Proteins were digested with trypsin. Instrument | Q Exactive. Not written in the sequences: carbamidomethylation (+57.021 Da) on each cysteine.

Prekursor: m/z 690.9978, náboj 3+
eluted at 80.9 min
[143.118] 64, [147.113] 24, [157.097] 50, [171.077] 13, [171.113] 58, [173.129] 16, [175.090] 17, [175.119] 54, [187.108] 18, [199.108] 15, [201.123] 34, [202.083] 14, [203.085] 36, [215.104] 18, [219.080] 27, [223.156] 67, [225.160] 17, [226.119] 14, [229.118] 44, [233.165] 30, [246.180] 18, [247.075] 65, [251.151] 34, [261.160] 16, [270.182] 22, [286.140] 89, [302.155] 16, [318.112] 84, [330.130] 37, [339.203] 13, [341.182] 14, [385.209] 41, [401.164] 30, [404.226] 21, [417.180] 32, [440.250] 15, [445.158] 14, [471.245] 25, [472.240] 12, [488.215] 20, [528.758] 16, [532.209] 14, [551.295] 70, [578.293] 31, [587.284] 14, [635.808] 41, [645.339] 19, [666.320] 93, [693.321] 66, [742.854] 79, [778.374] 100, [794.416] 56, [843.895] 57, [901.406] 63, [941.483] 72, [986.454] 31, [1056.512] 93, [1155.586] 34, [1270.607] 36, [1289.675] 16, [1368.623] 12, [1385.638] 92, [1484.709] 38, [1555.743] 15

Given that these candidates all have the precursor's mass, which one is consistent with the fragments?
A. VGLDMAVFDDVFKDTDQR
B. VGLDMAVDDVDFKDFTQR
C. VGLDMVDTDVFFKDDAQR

Pick B, VGLDMAVDDVDFKDFTQR. Number of matched b and y ions: 14 for A, 26 for B and 9 for C.

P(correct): 99%
Fragment annotation: 778.374 is y13(2+), 666.320 is y5, 1056.512 is y8, 1385.638 is y11, 286.140 is internal GLD, 318.112 is internal DMA, 742.854 is y12(2+), 941.483 is y7, 551.295 is y4, 693.321 is y11(2+), 247.075 is internal DM, 143.118 is internal GL-28, 901.406 is y15(2+), 171.113 is internal GL, 843.895 is y14(2+), 794.416 is y6, 175.119 is y1, 157.097 is b2, 229.118 is internal LD, 635.808 is y10(2+), 385.209 is b4, 1484.709 is y12, 330.130 is internal VDD, 203.085 is internal MA, 1270.607 is y10, 201.123 is internal LD-28, 1155.586 is y9, 417.180 is internal GLDM, 986.454 is y17(2+), 578.293 is y9(2+), 401.164 is internal AVDD, 219.080 is internal DM-28, 471.245 is y7(2+), 270.182 is b3, 404.226 is y3, 187.108 is internal VD-28, 215.104 is internal VD, 175.090 is internal MA-28, 302.155 is internal MAV, 528.758 is y8(2+), 1555.743 is y13, 587.284 is b6, 445.158 is internal DDVD